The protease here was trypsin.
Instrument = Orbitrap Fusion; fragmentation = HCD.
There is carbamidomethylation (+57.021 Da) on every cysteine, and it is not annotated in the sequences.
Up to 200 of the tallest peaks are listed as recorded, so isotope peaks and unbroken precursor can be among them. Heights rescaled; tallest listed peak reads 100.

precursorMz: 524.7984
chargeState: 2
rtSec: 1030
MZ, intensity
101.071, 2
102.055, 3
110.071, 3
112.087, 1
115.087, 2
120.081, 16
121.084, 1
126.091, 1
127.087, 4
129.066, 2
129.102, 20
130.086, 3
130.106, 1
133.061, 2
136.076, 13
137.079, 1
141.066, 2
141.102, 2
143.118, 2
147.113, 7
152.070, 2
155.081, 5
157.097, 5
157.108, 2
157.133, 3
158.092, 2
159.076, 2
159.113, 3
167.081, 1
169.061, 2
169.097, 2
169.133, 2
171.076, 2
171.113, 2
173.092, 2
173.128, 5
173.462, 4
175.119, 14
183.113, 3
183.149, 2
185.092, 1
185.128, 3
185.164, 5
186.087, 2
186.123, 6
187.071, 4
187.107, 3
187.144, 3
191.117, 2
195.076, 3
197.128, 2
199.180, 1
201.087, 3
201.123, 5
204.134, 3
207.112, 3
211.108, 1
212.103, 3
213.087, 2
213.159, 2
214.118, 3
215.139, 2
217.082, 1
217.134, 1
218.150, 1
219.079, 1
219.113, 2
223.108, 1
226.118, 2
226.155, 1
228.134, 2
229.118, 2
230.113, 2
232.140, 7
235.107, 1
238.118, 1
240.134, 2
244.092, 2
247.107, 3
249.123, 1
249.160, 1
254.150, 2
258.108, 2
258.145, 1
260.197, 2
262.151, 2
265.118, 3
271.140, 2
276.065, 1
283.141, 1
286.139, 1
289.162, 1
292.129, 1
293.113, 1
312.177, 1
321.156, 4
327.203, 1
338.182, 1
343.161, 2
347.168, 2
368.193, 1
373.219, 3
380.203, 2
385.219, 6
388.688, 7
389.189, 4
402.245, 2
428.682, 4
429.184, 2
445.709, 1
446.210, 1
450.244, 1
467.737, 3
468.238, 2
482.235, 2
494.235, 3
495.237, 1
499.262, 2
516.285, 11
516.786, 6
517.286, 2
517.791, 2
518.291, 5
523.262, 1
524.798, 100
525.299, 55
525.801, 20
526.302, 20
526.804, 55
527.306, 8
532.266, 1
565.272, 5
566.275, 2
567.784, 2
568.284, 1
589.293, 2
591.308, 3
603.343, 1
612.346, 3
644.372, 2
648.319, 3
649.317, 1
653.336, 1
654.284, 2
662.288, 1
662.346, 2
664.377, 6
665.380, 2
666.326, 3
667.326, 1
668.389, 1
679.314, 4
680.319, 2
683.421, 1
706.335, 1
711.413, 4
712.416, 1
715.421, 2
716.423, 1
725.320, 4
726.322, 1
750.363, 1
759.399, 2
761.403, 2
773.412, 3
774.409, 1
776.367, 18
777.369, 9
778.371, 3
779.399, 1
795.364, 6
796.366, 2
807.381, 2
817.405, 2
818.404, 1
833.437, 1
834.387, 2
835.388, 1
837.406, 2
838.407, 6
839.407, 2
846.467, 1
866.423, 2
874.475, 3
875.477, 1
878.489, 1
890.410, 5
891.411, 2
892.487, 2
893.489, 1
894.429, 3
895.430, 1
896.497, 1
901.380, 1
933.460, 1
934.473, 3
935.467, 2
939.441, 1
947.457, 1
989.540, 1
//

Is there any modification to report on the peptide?
No modification to report.

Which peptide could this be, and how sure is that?
RLDNIVYR
Chance of being right: 90%

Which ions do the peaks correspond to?
prec^2	524.798
prec^2+i	525.299
prec^2+2i	525.801
prec^2+3i	526.302
y1	175.119
Imm-Y	136.076
prec-17^2	516.285
y5	664.377
b3	385.219
prec-17^2+i	516.786
y2-17	321.156
b6	711.413
b5	612.346
b7	874.475
y1-17	158.092
prec-17^2+2i	517.286
y7	892.487
prec-17^2+3i	517.791
b4-17	482.235
y5+i	665.380
y1-18	157.108
b4	499.262
y6	779.399
y7+i	893.489
b7+i	875.477
a6	683.421
y2	338.182
b3-17	368.193
b6+i	712.416
Imm-Y+i	137.079
Imm-R-17	112.087

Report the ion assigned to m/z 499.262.
For m/z 499.262, the assignment is b4: the first 4 residues (RLDN), charge 1+.

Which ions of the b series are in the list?
b3, b4, b5, b6 and b7.